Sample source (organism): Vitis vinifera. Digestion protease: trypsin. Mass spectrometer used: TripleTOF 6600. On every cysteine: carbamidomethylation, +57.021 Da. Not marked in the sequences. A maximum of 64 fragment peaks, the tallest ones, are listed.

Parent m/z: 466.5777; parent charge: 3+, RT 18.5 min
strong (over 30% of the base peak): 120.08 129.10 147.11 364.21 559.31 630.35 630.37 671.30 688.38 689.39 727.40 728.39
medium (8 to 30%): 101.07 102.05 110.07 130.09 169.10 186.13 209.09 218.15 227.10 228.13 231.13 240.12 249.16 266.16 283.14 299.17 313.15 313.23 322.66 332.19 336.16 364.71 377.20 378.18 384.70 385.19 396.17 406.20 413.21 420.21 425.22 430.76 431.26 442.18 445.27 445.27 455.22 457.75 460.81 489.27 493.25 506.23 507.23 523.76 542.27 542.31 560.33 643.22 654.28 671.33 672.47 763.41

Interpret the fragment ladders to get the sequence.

The neutral mass is 1396.711 Da for the 3+ precursor at m/z 466.5777.

The y-ion series, read from the C-terminus, with a start of 19.018 (water plus a proton):
y1 147.11: +128.09 = K
y2 218.15: +71.04 = A
y3 332.19: +114.04 = N
y4 445.27: +113.08 = L/I
y5 559.31: +114.04 = N
y6 630.35: +71.04 = A
y7 727.40: +97.05 = P
Whole peptide (MH+) minus the last y ion: 670.32 = a gap of unknown composition

For the b series, read from the N-terminus and start from a proton (1.007):
b2 266.16: +265.15 = a gap that may be H + K (this step gives no order)
b4 542.27: +276.11 = a gap that may be E + F (this step gives no order)
b5 671.33: +129.06 = E

Partial sequence: <265.15><276.11>EPANLNAK. I and L are not distinguished.

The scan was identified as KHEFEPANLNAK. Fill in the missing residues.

KH weighs 265.154, for the gap of 265.15.
EF weighs 276.111, for the gap of 276.11.
The peptide's calculated mass is 1396.710 Da.

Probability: 99%
Marked peaks: 102.05 -> E immonium | 110.07 -> H immonium | 120.08 -> F immonium | 129.10 -> y1-H2O | 130.09 -> y1-NH3 | 147.11 -> y1 | 169.10 -> int PA | 209.09 -> int EP-H2O | 218.15 -> y2 | 227.10 -> int EP | 228.13 -> int NL | 266.16 -> b2 | 283.14 -> int PAN | 299.17 -> int ANL | 332.19 -> y3 | 336.16 -> b5 2+ | 364.21 -> y7 2+ | 364.71 -> y7 2+ isotope | 377.20 -> b3-H2O | 378.18 -> b3-NH3 | 384.70 -> b6 2+ | 413.21 -> int ANLN | 420.21 -> b7 2+ | 445.27 -> y4 | 493.25 -> y9-H2O 2+ | 542.27 -> b4 | 542.31 -> y5-NH3 | 559.31 -> y5 | 630.35 -> y6 | 654.28 -> b5-NH3 | 671.33 -> b5 | 727.40 -> y7